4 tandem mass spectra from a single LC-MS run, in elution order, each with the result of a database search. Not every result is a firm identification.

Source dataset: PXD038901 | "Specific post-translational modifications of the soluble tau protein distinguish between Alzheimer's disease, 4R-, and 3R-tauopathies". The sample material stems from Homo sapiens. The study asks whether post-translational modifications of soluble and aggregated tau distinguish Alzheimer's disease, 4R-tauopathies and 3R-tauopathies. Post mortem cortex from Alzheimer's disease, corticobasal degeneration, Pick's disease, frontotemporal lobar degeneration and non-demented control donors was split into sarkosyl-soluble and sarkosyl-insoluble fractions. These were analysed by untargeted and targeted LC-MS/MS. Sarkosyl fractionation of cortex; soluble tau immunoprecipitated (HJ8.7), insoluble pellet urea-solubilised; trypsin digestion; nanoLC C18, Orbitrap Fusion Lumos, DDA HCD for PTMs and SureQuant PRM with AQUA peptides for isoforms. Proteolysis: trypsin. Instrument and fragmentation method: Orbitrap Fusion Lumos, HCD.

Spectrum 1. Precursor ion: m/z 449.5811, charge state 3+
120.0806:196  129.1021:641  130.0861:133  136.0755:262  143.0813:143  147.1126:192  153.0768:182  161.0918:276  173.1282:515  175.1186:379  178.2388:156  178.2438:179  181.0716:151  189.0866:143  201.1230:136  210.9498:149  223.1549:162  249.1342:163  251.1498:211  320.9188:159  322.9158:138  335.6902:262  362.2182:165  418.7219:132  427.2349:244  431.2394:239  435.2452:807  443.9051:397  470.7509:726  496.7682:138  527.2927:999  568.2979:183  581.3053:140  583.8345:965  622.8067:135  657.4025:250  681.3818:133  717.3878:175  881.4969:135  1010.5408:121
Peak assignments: 175.1186 (y1 +R) | 717.3878 (y6) | 201.1230 (b2 +SL) | 173.1282 (a2) | 443.9051 (parent-NH3^3+)
Best hit: SLTNTLDTPTKR (confidence 0.40)

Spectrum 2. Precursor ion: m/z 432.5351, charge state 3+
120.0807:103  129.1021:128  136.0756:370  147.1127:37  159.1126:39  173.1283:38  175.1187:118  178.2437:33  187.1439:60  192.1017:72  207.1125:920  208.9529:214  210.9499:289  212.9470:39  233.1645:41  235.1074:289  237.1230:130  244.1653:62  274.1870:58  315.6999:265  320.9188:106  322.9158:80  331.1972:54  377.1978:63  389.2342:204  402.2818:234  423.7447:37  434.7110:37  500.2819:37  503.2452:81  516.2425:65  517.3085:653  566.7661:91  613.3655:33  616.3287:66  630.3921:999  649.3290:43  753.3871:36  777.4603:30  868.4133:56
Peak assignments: 147.1127 (y1 +K) | 244.1653 (y2 +P) | 331.1972 (y3 +S) | 503.2452 (y5 +GD) | 616.3287 (y6 +L) | 753.3871 (y7 +H) | 377.1978 (y7^2+) | 868.4133 (y8 +D) | 434.7110 (y8^2+) | 516.2425 (y9^2+ +Y) | 566.7661 (y10^2+ +T) | 129.1021 (y1-H2O) | 237.1230 (a2) | 136.0756 (imm. Y)
Best hit: YTYDHLGDSPK (confidence 0.99)
Molecular formula: C58H82N14O20; Precursor mass error: +0.4 ppm; Source protein: NADH-ubiquinone oxidoreductase 75 kDa subunit, mitochondrial (NDUFS1, P28331); Termini: one end was not made by the enzyme; Order taken from the database: G7-D8

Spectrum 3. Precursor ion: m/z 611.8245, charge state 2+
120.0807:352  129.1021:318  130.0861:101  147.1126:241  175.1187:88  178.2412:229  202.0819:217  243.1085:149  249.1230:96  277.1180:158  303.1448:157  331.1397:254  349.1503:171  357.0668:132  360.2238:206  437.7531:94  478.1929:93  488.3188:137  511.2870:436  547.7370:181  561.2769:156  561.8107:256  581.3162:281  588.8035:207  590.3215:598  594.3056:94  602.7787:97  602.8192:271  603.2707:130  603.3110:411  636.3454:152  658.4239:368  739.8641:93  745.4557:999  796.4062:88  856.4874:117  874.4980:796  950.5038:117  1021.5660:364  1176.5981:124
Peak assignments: 147.1126 (y1 +K) | 360.2238 (y4 +GGV) | 488.3188 (y5 +K) | 658.4239 (y7 +GL) | 745.4557 (y8 +S) | 874.4980 (y9 +E) | 437.7531 (y9^2+) | 1021.5660 (y10 +F) | 511.2870 (y10^2+) | 561.8107 (y11^2+ +T) | 202.0819 (b2 +(carb)-GT) | 349.1503 (b3 +F) | 478.1929 (b4 +E) | 129.1021 (y1-H2O) | 130.0861 (y1-NH3) | 856.4874 (y9-H2O) | 331.1397 (b3-H2O) | 602.8192 (parent-H2O^2+) | 603.3110 (parent-NH3^2+) | 249.1230 (TF internal) | 277.1180 (FE internal) | 120.0807 (imm. F)
Best hit: (carb)-GTFESGLKGGVK (confidence 0.80)

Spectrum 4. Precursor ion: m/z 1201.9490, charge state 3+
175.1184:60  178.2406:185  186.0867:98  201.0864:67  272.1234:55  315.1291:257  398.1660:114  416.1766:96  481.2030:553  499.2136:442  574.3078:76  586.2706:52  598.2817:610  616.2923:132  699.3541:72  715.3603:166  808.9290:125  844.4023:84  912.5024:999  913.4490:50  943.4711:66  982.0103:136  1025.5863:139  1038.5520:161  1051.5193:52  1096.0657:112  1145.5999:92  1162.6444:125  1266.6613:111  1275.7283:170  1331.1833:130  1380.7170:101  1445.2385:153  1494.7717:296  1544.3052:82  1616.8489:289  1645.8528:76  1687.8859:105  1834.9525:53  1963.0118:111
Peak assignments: 175.1184 (y1 +R) | 574.3078 (y4 +YVH) | 912.5024 (y7 +PQI) | 1025.5863 (y8 +I) | 1162.6444 (y9 +H) | 1275.7283 (y10 +I) | 1616.8489 (y13 +PED) | 808.9290 (y13^2+) | 1687.8859 (y14 +A) | 1834.9525 (y15 +F) | 1963.0118 (y17 +GA) | 982.0103 (y17^2+) | 1038.5520 (y18^2+ +I) | 1096.0657 (y19^2+ +D) | 1145.5999 (y20^2+ +V) | 1266.6613 (y22^2+ +EI) | 1331.1833 (y23^2+ +E) | 1380.7170 (y24^2+ +V) | 1445.2385 (y25^2+ +E) | 1494.7717 (y26^2+ +V) | 1544.3052 (y27^2+ +V) | 186.0867 (b2 +(carb)-AA) | 315.1291 (b3 +E) | 416.1766 (b4 +T) | 616.2923 (b6 +TV) | 715.3603 (b7 +V) | 844.4023 (b8 +E) | 943.4711 (b9 +V) | 398.1660 (b4-H2O) | 499.2136 (b5-H2O) | 598.2817 (b6-H2O) | 201.0864 (AE internal)
Best hit: (carb)-AAETTVVEVEEIVDIGAFAPEDIHIPQIYVHR (confidence 0.90)
Molecular formula: C162H251N41O52; Precursor mass error: -0.1 ppm; Source protein: Succinyl-CoA:3-ketoacid coenzyme A transferase 1, mitochondrial (OXCT1, P55809); Order taken from the database: A1-A2, E11-I12, G16-A17, P20-D22, P26-I28, Y29-H31